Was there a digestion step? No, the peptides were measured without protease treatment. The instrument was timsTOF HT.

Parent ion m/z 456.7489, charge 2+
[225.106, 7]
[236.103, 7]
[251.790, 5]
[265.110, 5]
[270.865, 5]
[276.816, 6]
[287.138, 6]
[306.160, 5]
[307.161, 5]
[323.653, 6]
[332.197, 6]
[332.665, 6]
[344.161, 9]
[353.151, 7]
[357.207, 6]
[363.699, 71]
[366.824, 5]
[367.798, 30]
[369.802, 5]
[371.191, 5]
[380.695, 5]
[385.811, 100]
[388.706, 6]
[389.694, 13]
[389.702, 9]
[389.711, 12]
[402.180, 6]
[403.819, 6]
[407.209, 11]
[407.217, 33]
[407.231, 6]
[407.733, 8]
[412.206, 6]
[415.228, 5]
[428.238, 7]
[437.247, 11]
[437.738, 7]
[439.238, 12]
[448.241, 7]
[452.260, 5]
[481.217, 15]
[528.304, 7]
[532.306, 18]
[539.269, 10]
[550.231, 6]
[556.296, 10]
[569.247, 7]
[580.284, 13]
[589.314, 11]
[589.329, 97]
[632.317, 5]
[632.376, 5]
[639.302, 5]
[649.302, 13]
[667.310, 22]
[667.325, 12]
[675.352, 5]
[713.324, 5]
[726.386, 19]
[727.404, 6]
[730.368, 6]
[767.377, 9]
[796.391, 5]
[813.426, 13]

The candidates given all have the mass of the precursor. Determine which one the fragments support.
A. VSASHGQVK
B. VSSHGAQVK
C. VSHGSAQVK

The answer is C.

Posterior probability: 99%
Assignments:
- b3-H2O, 306.160
- y3-NH3, 357.207
- y7++, 363.699
- y8++, 407.217
- parent-NH3++, 448.241
- y5, 532.306
- y6, 589.329
- b7-H2O, 649.302
- b7, 667.310
- y7, 726.386
- y8-NH3, 796.391
- y8, 813.426